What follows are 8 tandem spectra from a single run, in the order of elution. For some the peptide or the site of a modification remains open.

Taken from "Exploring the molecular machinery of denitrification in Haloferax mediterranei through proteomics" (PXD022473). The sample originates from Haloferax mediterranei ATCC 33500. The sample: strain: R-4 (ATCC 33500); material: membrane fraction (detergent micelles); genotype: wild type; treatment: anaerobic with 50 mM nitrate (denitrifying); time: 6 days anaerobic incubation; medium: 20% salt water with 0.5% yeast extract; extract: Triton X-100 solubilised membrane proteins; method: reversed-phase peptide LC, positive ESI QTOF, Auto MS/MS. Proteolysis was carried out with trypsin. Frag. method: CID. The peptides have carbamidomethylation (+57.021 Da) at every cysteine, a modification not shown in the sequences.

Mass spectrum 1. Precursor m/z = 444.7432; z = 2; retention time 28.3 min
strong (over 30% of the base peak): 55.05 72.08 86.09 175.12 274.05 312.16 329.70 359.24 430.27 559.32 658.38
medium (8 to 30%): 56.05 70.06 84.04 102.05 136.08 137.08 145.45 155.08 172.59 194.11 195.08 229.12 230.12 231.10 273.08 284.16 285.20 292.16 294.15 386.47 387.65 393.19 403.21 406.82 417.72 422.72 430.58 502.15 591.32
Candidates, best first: {"ETVEAAIR": "leaning, 80%"}
Peak labels: {"immonium V": 72.08, "y3": 359.24, "immonium L/I": 86.09, "y1": 175.12, "y6": 658.38, "y6++": 329.70, "y4": 430.27, "b2": 231.10, "a1": 102.05}

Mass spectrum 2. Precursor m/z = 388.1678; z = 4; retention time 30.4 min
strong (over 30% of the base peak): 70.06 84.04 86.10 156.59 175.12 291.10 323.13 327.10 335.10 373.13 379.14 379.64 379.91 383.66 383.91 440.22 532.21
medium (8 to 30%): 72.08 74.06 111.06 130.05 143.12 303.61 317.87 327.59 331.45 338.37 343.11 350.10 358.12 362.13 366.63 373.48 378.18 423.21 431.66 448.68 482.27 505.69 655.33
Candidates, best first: none found

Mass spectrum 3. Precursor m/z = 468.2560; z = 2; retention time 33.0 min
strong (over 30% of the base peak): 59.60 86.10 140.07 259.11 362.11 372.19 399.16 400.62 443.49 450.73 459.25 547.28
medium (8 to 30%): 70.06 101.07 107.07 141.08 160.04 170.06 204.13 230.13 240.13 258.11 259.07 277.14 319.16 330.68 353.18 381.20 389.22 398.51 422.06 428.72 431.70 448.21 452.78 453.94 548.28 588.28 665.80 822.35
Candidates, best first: not identified

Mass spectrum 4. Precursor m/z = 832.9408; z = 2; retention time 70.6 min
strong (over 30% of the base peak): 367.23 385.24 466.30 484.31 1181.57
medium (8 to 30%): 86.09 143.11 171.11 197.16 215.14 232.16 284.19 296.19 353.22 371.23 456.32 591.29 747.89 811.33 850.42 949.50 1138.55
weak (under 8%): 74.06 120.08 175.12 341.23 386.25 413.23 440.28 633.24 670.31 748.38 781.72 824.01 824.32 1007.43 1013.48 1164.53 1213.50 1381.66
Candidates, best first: not identified

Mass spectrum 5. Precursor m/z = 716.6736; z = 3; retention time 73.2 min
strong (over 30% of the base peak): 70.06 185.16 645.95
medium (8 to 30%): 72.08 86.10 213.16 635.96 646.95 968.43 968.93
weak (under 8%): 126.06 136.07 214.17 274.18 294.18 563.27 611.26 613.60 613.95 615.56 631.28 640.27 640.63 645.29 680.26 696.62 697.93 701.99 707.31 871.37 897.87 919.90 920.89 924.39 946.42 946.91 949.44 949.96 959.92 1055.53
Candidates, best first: unknown

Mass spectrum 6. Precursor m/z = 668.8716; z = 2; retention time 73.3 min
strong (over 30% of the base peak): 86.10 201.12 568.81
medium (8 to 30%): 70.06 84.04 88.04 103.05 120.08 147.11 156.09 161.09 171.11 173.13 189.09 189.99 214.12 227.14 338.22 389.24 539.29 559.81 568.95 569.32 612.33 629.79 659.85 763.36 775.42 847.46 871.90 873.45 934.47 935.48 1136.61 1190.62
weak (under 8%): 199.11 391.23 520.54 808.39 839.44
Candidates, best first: unidentified

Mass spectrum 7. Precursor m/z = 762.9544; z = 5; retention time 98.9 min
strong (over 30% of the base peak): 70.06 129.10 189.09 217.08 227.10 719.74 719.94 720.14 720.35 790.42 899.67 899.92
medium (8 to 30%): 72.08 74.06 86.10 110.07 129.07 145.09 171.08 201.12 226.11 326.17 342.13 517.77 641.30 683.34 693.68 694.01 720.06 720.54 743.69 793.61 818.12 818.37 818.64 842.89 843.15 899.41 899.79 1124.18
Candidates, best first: {"TDPEVVEFAHEFSEDLGKETWESDDKPGFVTNR": "tentative, 60%"}
Peak labels: {"y31^5 2nd isotope": 720.14, "y31^5 isotope": 719.94, "immonium P": 70.06, "y31^5": 719.74, "a2": 189.09, "b2": 217.08, "y7": 790.42, "immonium V": 72.08, "b8-H2O": 899.41, "y18+++ isotope": 694.01, "a1": 74.06, "immonium L/I": 86.10, "internal PEV": 326.17, "y18+++": 693.68, "internal DPE": 342.13}

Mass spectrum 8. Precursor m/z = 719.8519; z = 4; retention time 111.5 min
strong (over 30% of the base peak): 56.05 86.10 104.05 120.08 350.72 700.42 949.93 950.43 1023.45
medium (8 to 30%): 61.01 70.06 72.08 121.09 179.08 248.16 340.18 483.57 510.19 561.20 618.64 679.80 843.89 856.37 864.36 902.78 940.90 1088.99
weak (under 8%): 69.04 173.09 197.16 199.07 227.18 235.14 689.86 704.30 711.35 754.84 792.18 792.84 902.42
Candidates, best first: no reliable match